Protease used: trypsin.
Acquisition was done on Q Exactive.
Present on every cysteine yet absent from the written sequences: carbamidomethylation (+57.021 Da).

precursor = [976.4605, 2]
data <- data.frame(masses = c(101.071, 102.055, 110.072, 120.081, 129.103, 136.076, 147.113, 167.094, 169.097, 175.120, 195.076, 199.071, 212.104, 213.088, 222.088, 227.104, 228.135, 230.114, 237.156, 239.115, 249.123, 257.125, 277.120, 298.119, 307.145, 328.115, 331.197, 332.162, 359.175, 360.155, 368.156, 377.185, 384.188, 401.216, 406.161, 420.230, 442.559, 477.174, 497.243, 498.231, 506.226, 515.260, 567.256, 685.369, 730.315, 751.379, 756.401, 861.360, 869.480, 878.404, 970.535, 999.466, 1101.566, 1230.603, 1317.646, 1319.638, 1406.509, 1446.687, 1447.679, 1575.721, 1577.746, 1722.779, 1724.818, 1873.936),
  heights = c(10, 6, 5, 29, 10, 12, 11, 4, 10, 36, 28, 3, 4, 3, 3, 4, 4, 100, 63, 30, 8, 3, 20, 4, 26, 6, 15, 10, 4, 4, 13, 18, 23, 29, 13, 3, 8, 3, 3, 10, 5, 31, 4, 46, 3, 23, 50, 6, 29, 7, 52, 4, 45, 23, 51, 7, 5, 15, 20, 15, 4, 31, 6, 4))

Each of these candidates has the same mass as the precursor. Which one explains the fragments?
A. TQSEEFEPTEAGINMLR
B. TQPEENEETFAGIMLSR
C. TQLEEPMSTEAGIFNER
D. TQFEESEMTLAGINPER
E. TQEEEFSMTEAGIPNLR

Best fit: D
Matches (b and y ions) = 5 for A, 3 for B, 3 for C, 16 for D and 6 for E.

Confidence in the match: 99%
Labelled peaks:
- 230.114: b2
- 970.535: y9
- 1317.646: y12
- 756.401: y7
- 685.369: y6
- 1101.566: y10
- 175.120: y1
- 515.260: y4
- 1722.779: y15
- 401.216: y3
- 120.081: imm(F)
- 869.480: y8
- 384.188: y3-NH3
- 1230.603: y11
- 1447.679: y13 isotope
- 277.120: int. FE
- 377.185: b3
- 1446.687: y13
- 1575.721: y14
- 406.161: int. FEE
- 101.071: imm(Q)
- 498.231: y4-NH3
- 249.123: int. FE-CO
- 102.055: imm(E)
- 506.226: b4
- 212.104: b2-H2O
- 228.135: int. IN
- 360.155: b3-NH3
- 227.104: int. PE
- 359.175: b3-H2O
- 213.088: b2-NH3
- 497.243: y4-H2O